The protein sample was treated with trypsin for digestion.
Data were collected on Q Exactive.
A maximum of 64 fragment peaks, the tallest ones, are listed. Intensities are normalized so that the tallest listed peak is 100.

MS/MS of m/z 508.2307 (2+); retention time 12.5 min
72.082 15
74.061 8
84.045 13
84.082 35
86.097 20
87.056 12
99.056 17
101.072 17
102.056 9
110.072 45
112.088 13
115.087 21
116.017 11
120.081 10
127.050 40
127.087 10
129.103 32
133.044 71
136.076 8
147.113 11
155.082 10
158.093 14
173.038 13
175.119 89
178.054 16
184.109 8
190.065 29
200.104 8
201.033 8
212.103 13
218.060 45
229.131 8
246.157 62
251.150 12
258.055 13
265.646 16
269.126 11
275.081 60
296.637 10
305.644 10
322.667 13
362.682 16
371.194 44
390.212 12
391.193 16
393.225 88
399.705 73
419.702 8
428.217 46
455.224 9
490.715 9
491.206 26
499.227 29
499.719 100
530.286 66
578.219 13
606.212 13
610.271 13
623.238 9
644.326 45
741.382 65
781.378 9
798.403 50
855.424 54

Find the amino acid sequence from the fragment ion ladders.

The uncharged mass of the precursor at m/z 508.2307 (2+) is 1014.447 Da.

The y ions, taken from the C-terminus, build up from water plus a proton (19.018):
y1 175.119: +156.101 = R
y2 246.157: +71.038 = A
y3 393.225: +147.068 = F
y4 530.286: +137.061 = H
y5 644.326: +114.040 = N
y6 741.382: +97.056 = P
y7 798.403: +57.021 = G
y8 855.424: +57.021 = G
MH+ - last y ion: 160.03 = C(+57.02)

b ions read from the N-terminal end; the starting point is a proton (1.007):
b2 218.060: +217.053 = a gap (could be C(+57.02) + G, in either order)
b3 275.081: +57.021 = G
b ion 623.238: +348.157 = residues not identified by this step
Last b ion to whole peptide (MH+, less water): 374.21 = residues not identified by this step

The peptide C(cam)GGPNHFAR is the match, with a theoretical mass of 1014.445 Da.

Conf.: firm
Fragment matches: 499.719 [parent-NH3++] | 175.119 [y1+] | 393.225 [y3+] | 399.705 [y7++] | 133.044 [a1+] | 530.286 [y4+] | 741.382 [y6+] | 246.157 [y2+] | 275.081 [b3+] | 855.424 [y8+] | 798.403 [y7+] | 428.217 [y8++] | 110.072 [imm. H] | 218.060 [b2+] | 644.326 [y5+] | 371.194 [y6++] | 190.065 [a2+] | 499.227 [parent-H2O++] | 362.682 [y6-NH3++] | 391.193 [y7-NH3++] | 265.646 [y4++] | 158.093 [y1-NH3+] | 112.088 [imm. R-NH3] | 212.103 [internal-PN] | 606.212 [b6-NH3+] | 322.667 [y5++] | 87.056 [imm. N] | 269.126 [internal-GPN] | 127.087 [internal-GP-CO] | 155.082 [internal-GP] | 120.081 [imm. F] | 781.378 [y7-NH3+] | 623.238 [b6+] | 184.109 [internal-PN-CO] | 229.131 [y2-NH3+] | 419.702 [y8-NH3++]